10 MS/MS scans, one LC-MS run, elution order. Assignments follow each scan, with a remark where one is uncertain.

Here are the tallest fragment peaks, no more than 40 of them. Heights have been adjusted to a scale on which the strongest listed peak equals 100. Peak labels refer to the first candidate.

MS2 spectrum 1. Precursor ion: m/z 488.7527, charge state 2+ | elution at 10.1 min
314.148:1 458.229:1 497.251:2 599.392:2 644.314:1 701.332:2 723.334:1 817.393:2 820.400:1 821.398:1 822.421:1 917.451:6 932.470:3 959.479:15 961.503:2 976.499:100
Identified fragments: 723.334 y7, 820.400 y8, 497.251 b5, 644.314 b6, 701.332 b7, 314.148 b6-17^2+, 976.499 precursor, 821.398 y8 iso1
Plausible peptides: {"RPGGEFGTR": "90%"}
Monoisotopic mass: 975.4886 Da
Bonds covered: 5 of 8

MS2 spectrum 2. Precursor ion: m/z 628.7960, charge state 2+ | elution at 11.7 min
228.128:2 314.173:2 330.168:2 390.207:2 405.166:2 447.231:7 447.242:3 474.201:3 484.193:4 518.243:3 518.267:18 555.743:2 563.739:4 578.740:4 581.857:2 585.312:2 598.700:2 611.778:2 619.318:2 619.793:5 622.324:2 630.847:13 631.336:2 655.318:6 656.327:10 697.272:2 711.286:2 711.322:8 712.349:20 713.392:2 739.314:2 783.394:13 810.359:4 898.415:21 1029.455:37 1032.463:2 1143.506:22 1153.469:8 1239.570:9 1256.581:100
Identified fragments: 390.207 y4, 447.231 y5, 518.267 y6, 655.318 y7, 712.349 y8, 783.394 y9, 898.415 y10, 1029.455 y11, 1143.506 y12, 474.201 b4, 739.314 b7, 810.359 b8, 563.739 y12-17^2+, 711.322 a7, 619.793 precursor-18^2+, 1256.581 precursor
Plausible peptides: {"INMDAGHAGASGR": "99%"}
Monoisotopic mass: 1255.5728 Da
Bonds covered: 9 of 12

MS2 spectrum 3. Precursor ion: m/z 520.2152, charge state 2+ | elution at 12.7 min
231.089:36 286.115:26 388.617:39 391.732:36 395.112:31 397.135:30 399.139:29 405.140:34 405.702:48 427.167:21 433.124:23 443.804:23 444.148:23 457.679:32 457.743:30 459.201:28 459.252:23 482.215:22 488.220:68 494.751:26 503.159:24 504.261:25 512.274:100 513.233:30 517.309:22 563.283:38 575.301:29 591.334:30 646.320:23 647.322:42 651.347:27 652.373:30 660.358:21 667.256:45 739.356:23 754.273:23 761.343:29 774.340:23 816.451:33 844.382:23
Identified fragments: 646.320 y6, 761.343 y7
Plausible peptides: {"M[Oxidation]MDAAEAER": "45%", "MM[Oxidation]DAAEAER": "45%"}
The doubt is over which residue is modified.

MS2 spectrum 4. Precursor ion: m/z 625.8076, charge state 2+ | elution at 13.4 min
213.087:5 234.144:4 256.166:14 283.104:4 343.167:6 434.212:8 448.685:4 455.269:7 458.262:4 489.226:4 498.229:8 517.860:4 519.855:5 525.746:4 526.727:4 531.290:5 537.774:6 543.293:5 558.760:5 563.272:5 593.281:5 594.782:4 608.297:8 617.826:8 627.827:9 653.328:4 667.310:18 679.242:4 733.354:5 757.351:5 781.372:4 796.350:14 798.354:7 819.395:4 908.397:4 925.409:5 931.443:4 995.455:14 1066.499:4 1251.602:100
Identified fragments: 234.144 y2, 667.310 y6, 796.350 y7, 995.455 y9, 498.229 y9^2+, 1066.499 y10, 256.166 b3, 455.269 b5, 434.212 y4-18, 489.226 y9-18^2+, 653.328 b7-18, 781.372 b8-18
Plausible peptides: {"ALAAQESQAM[Oxidation]SK": "90%"}
Monoisotopic mass: 1249.5973 Da
Bonds covered: 5 of 11

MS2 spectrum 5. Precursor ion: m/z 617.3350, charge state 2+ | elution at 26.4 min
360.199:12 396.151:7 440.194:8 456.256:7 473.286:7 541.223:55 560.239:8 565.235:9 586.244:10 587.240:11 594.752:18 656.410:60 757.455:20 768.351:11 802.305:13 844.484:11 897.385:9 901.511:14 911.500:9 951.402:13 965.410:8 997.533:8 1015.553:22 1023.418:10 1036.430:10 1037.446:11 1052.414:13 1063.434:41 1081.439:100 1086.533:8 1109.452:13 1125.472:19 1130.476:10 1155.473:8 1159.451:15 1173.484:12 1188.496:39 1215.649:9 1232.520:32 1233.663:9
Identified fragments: 656.410 y6, 757.455 y7, 844.484 y8, 901.511 y9, 1015.553 y10, 997.533 y10-18, 1233.663 precursor
Plausible peptides: {"FANGSTPTAVLR": "90%"}
Monoisotopic mass: 1232.6513 Da
Bonds covered: 5 of 11

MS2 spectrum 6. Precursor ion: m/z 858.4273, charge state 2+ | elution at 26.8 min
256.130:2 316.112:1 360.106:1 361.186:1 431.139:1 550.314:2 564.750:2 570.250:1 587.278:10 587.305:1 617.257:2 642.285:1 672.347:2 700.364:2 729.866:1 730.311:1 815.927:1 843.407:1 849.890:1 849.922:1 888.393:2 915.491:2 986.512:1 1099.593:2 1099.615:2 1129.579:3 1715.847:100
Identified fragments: 361.186 y3, 587.278 y5, 700.364 y6, 915.491 y8, 1099.615 y10, 550.314 y10^2+, 672.347 y12^2+, 729.866 y13^2+, 888.393 b9, 1129.579 b11, 570.250 y5-17, 849.922 precursor-17^2+, 1715.847 precursor
Plausible peptides: {"SVADEDALSKLPEGER": "99%"}
Monoisotopic mass: 1714.8374 Da
Bonds covered: 8 of 15

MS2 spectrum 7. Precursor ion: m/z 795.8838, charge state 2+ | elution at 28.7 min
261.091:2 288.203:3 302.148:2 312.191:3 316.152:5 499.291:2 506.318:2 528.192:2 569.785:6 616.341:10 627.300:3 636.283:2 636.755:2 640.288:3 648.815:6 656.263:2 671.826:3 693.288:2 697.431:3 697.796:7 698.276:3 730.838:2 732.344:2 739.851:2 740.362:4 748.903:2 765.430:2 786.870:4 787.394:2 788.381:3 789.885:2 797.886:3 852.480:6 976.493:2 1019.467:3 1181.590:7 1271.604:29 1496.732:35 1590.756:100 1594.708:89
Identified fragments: 616.341 y5, 1271.604 y10, 671.826 y11^2+, 732.344 b6, 627.300 y10-18^2+, 302.148 b3-18, 786.870 precursor-18^2+, 1590.756 precursor
Plausible peptides: {"FTAPWENEPTDRK": "90%"}
Monoisotopic mass: 1589.7474 Da
Bonds covered: 4 of 12

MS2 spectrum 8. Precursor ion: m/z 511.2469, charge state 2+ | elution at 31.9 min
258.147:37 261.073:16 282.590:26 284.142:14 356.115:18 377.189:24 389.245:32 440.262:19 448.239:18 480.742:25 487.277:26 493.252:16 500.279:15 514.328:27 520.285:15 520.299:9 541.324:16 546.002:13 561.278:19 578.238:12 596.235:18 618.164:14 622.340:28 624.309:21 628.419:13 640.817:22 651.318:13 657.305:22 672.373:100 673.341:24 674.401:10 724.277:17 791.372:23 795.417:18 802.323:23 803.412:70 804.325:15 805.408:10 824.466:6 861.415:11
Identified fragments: 389.245 y3, 672.373 y5, 803.412 y6, 258.147 y2-18
Plausible peptides: {"AM[Oxidation]MPWIEK": "90%"}
Monoisotopic mass: 1020.4773 Da
Bonds covered: 3 of 7

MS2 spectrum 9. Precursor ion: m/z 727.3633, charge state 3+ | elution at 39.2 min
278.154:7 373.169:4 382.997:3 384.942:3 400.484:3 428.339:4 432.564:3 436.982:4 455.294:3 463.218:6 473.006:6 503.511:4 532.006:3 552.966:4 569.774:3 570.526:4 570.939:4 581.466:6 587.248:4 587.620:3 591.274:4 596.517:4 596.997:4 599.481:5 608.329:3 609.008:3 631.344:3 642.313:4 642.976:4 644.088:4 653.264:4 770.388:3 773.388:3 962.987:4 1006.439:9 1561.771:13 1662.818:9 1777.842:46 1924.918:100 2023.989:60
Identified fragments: 278.154 y2, 653.264 y5, 1006.439 y9, 1561.771 y15, 1662.818 y16, 1777.842 y17, 1924.918 y18, 642.313 y18^3+, 2023.989 y19, 463.218 VFDT internal
Plausible peptides: {"GVVFDTGGISIKPAANMEDMK": "90%"}
Monoisotopic mass: 2179.0653 Da
Bonds covered: 8 of 20

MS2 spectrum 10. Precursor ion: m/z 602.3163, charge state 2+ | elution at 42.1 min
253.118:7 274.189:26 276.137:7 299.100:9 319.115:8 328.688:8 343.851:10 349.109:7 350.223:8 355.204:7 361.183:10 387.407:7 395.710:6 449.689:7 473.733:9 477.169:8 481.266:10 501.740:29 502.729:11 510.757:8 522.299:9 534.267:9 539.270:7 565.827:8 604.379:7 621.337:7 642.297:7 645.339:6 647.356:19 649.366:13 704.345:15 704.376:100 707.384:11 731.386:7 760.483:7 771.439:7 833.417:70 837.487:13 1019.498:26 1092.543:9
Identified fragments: 274.189 y2, 534.267 y4, 647.356 y5, 704.376 y6, 833.417 y7, 1019.498 y8, 501.740 y8-17^2+, 539.270 b5-18
Plausible peptides: {"LAWEGLMEVR": "99%"}
Monoisotopic mass: 1202.6118 Da
Bonds covered: 6 of 9

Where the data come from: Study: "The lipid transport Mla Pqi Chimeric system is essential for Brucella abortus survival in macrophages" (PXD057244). Sample species: Brucella abortus. Cells lysed with DDM buffer and sonicated; avidin blocking; MpcA-StrepTag affinity purification on MagStrep XT beads; FASP tryptic digestion; LC-MS/MS on a timsTOF Pro. The proteins were cleaved with trypsin. Acquisition was done on timsTOF Pro.